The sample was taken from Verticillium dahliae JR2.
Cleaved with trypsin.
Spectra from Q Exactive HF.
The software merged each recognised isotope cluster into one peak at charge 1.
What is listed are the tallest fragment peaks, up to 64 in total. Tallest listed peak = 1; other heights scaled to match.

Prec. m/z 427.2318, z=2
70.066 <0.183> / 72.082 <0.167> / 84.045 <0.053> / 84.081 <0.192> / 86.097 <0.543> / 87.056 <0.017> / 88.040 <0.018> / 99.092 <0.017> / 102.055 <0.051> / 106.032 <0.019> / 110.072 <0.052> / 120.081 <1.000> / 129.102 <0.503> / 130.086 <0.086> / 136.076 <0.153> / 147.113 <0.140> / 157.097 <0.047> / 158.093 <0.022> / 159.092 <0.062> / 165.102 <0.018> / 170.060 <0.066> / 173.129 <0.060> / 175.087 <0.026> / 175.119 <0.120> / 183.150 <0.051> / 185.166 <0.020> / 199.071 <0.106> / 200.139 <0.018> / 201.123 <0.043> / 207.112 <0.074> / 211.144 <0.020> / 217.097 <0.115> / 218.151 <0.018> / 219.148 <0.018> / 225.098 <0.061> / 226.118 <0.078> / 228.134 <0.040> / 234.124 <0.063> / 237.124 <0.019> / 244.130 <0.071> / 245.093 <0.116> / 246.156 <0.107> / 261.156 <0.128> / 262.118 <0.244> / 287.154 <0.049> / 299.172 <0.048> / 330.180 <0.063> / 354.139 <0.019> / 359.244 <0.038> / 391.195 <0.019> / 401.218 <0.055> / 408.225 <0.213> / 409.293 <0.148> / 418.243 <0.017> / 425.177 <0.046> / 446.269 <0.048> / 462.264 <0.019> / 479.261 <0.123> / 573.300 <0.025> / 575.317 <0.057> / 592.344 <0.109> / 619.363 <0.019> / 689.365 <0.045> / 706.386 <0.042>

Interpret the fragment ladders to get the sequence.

Precursor neutral mass is 852.449 Da (m/z 427.2318, charge state 2+).

From the C-terminus, the y series, with water plus one proton (19.018) as its origin:
y1 147.113: +128.095 = K
y2 261.156: +114.043 = N
y3 408.225: +147.069 = F
y4 479.261: +71.036 = A
y5 592.344: +113.083 = L/I
y6 706.386: +114.042 = N
MH+ exceeds the last y ion by 147.07, corresponding to F

The peptide in the match is FNLAFNK, at 852.449 Da by calculation. The mass differences alone cannot distinguish L from I.

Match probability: 99%
Explained peaks: 84.08 immonium K-NH3 | 86.10 immonium L/I | 87.06 immonium N | 120.08 immonium F | 129.10 y(1)-H2O | 130.09 y(1)-NH3 | 147.11 y(1) | 200.14 internal NL-CO | 228.13 internal NL | 234.12 a(2) | 244.13 y(2)-NH3 | 245.09 b(2)-NH3 | 261.16 y(2) | 262.12 b(2) | 299.17 internal NLA | 391.20 y(3)-NH3 | 408.23 y(3) | 479.26 y(4) | 575.32 y(5)-NH3 | 592.34 y(5) | 689.37 y(6)-NH3 | 706.39 y(6)